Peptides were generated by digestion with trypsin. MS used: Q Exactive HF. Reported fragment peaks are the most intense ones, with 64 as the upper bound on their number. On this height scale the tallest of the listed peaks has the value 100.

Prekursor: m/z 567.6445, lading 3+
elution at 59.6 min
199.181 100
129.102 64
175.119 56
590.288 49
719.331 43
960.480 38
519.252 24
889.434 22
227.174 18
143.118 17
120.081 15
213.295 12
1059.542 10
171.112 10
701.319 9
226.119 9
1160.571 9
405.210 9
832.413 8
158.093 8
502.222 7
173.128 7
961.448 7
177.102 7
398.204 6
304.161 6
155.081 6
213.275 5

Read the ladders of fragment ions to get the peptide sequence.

Since the precursor at m/z 567.6445 has charge 3+, its neutral mass is 1699.912 Da.

Beginning at water plus a proton (19.018), read the y ions from the C-terminus:
y1 175.119: +156.101 = R
y2 304.161: +129.042 = E
y3 405.210: +101.049 = T
y4 519.252: +114.042 = N
y5 590.288: +71.036 = A
y6 719.331: +129.043 = E
y7 832.413: +113.082 = L/I
y8 889.434: +57.021 = G
y9 960.480: +71.046 = A
y10 1059.542: +99.062 = V
What is left from the last y ion to MH+: 641.38 = unidentified residues

That gives <gap 641.38>VAGLEANTER; these steps do not settle the rest. L is written for L/I.

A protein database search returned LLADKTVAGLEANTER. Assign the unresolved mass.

Gap 641.38 -> LLADKT (641.375)
Calculated mass 1699.910 Da; observed 1699.912 Da.

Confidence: 0.99
Fragment annotation:
* 175.12 = y1
* 304.16 = y2
* 405.21 = y3
* 519.25 = y4
* 590.29 = y5
* 719.33 = y6
* 832.41 = y7
* 889.43 = y8
* 960.48 = y9
* 1059.54 = y10
* 227.17 = b2
* 158.09 = y1-17
* 502.22 = y4-17
* 701.32 = y6-18
* 199.18 = a2
* 143.12 = internal-VA-28
* 171.11 = internal-VA